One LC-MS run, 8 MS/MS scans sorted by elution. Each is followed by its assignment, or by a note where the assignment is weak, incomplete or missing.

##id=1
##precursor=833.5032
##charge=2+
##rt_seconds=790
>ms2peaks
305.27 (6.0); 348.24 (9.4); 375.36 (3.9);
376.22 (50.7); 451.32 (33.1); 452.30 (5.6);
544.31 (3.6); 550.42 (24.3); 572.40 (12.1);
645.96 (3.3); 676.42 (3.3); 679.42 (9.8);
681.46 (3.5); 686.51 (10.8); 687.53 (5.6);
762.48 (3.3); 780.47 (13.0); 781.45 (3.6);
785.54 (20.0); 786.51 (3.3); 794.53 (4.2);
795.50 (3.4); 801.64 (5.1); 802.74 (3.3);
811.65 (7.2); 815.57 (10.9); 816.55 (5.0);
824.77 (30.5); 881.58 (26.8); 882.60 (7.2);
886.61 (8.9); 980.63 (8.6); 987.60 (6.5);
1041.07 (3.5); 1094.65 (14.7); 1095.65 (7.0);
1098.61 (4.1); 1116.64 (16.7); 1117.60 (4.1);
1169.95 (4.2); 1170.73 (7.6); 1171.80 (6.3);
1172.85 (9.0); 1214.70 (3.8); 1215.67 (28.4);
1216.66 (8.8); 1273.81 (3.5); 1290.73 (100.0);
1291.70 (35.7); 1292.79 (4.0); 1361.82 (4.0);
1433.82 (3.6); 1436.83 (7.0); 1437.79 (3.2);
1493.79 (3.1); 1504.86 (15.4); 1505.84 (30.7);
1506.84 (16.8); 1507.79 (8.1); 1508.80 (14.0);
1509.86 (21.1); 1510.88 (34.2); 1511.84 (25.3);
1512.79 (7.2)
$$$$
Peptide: no reliable match

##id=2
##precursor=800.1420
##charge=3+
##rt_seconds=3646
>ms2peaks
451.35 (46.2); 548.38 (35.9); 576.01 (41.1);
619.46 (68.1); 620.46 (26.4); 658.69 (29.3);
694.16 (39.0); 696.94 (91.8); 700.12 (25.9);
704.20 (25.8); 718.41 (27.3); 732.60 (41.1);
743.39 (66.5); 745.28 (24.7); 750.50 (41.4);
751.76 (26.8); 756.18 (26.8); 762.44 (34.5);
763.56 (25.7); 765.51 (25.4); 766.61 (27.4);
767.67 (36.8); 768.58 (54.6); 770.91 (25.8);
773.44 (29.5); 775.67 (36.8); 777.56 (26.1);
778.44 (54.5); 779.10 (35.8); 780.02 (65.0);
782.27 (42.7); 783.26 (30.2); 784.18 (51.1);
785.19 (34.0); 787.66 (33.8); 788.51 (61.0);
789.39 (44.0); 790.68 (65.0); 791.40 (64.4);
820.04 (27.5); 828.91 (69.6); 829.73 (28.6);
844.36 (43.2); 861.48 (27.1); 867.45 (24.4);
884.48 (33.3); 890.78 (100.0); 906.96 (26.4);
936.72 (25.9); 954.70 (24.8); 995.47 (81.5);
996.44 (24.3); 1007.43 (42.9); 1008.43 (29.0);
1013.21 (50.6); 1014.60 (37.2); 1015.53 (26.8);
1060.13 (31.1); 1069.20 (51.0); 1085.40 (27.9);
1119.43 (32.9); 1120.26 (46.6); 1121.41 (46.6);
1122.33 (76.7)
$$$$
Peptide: not identified

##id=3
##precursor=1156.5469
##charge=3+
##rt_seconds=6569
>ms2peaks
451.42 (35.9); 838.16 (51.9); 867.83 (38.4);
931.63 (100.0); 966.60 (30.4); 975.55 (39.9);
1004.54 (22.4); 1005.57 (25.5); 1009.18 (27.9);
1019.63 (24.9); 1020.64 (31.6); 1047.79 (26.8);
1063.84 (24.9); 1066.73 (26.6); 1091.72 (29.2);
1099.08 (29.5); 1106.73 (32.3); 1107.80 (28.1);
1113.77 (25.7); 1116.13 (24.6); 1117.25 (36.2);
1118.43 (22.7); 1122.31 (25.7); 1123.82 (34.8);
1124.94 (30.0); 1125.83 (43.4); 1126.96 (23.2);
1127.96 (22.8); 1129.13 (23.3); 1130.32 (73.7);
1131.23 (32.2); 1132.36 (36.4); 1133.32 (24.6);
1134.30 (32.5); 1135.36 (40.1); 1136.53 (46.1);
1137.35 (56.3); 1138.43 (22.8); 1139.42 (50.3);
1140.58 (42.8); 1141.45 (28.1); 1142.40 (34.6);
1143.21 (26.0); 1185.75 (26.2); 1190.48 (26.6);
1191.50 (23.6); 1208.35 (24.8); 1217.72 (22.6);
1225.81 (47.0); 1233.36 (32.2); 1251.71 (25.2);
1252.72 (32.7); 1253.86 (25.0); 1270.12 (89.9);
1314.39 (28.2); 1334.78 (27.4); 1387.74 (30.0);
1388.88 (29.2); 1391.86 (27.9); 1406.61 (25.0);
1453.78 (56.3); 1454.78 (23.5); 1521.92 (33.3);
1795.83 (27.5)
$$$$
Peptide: no reliable match

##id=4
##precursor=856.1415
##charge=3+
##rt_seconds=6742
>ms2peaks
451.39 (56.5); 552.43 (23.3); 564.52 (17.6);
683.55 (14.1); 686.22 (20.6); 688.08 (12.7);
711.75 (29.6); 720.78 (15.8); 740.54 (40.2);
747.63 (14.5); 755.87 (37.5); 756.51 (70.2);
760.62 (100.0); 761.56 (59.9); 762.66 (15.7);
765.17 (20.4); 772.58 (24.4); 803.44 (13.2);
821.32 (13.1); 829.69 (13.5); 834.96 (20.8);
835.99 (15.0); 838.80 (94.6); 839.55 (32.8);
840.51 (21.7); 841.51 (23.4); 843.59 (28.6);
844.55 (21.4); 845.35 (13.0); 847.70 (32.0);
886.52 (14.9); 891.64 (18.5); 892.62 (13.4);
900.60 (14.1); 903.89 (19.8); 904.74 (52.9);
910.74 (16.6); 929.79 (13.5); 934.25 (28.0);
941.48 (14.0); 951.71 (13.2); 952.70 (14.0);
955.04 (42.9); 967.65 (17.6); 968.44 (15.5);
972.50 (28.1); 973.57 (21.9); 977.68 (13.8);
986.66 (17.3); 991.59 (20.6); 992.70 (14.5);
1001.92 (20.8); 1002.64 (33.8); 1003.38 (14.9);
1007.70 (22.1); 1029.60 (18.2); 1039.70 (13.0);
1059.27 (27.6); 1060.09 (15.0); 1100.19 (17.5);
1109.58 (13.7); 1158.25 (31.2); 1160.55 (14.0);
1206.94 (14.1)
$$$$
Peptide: none found

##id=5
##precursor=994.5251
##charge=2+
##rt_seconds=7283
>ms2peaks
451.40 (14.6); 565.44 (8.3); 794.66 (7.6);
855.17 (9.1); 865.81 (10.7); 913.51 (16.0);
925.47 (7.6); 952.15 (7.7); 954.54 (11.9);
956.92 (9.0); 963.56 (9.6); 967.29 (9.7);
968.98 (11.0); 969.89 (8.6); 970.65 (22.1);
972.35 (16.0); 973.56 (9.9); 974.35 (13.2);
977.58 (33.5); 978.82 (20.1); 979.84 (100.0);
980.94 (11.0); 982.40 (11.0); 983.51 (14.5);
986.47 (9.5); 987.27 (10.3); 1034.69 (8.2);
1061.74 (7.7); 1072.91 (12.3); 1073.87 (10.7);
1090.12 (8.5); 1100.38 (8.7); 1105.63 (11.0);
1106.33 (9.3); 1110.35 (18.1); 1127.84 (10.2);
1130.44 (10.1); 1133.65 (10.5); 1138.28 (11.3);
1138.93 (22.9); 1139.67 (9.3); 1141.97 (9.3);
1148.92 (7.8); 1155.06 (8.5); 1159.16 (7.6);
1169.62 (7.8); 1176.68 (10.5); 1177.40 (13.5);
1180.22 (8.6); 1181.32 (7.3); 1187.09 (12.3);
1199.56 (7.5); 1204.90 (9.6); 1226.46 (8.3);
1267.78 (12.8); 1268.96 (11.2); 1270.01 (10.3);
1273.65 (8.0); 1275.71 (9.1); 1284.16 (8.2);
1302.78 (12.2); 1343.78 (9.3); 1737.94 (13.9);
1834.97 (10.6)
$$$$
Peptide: no reliable match

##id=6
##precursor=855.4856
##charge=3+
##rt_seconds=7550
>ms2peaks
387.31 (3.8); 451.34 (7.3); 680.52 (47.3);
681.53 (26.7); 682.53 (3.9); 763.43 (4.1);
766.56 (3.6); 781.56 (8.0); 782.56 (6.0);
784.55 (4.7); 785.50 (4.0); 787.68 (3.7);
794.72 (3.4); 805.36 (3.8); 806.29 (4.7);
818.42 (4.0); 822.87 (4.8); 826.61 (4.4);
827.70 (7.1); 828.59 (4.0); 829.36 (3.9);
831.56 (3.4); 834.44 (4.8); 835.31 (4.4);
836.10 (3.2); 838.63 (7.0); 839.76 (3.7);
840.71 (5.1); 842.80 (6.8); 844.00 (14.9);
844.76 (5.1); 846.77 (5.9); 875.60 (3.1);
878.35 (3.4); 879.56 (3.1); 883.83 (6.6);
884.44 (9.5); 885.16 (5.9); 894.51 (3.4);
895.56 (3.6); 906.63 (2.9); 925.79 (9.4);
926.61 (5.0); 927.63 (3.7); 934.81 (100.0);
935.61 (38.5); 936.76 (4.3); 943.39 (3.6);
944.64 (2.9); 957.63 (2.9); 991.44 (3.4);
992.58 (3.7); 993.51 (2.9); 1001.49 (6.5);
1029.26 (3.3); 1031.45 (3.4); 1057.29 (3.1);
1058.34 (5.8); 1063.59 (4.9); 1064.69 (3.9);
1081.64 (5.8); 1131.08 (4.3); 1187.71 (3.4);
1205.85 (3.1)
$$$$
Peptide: none found

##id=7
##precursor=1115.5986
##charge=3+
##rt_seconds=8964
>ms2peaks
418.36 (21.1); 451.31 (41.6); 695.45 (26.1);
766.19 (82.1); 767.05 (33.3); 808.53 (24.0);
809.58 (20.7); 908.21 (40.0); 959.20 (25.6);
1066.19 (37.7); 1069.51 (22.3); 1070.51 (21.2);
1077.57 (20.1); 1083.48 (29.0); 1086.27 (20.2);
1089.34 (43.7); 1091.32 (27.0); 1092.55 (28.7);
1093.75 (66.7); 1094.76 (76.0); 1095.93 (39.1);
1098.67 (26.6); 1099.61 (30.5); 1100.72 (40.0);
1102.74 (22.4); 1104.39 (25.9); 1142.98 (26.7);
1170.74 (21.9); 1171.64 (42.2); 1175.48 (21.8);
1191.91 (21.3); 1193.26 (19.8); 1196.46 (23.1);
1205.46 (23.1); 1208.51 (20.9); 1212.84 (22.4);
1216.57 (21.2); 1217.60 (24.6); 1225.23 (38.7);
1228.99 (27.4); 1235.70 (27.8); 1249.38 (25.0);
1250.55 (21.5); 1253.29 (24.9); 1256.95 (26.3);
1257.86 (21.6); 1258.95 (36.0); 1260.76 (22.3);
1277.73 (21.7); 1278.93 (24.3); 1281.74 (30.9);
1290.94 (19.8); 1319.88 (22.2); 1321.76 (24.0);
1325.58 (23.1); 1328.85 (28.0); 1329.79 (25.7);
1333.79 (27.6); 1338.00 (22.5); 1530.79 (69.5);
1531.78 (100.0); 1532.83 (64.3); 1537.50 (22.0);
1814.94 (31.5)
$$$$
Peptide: unassigned

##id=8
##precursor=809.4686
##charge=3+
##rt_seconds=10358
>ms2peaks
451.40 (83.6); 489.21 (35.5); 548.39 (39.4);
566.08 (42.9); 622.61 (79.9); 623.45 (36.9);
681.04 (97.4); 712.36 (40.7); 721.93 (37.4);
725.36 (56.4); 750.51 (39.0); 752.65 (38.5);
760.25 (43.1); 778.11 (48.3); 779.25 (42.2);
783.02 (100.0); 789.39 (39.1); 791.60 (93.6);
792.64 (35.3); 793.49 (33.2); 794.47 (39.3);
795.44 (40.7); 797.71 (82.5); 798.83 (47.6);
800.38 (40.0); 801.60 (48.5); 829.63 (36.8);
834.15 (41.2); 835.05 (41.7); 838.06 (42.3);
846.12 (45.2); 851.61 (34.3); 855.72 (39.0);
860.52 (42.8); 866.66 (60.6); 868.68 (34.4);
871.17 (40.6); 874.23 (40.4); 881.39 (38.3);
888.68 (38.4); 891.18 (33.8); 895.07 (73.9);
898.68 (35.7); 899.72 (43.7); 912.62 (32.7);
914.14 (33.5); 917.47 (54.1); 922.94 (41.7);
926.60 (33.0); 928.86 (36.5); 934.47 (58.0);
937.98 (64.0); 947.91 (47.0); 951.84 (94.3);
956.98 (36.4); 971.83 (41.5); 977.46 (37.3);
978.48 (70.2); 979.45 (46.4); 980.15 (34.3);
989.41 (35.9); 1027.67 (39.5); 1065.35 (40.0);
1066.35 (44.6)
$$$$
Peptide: no confident match

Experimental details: Sample from Homo sapiens. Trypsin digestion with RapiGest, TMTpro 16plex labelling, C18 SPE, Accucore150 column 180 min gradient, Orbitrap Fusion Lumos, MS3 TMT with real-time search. Protein digestion was performed with trypsin. Fragmentation by CID; spectra measured on Orbitrap Fusion Lumos. MS2 resolution: low (0.5 m/z tolerance).